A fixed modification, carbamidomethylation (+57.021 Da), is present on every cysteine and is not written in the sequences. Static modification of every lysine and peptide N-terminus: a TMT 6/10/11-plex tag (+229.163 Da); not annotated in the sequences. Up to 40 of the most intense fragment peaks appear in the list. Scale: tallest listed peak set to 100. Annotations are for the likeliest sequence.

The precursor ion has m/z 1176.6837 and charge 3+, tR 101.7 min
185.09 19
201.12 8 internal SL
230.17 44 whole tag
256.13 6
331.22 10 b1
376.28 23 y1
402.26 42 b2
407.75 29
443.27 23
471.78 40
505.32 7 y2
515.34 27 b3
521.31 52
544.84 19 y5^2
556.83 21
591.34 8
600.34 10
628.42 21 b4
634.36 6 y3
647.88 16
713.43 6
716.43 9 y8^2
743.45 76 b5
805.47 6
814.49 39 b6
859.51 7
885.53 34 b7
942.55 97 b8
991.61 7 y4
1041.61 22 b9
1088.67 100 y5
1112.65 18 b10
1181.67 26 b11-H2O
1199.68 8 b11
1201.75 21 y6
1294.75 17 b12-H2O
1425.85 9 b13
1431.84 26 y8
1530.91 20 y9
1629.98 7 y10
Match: TALLDAAGVASLLTTAEAVVTEIPKEEK
Probability correct: 0.99
Could also be: none found
PTMs: only the fixed ones
Calculated mass: 3527.0318 Da
Bonds covered: 21 of 27
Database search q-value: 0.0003
Protein: 60 kDa heat shock protein, mitochondrial (Hspd1, P63038)
Position in protein: 527-554
Protein's organism: Mus musculus
Residues whose order the peaks leave open: T14-A18, T21-E22

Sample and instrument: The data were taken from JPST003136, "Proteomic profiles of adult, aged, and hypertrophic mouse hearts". The origin of the sample is Mus musculus. Sample details: strain: C57BL/6J; material: heart left ventricle. The peptides result from digestion with trypsin. Instrument used: Q Exactive. Fragmentation used: HCD.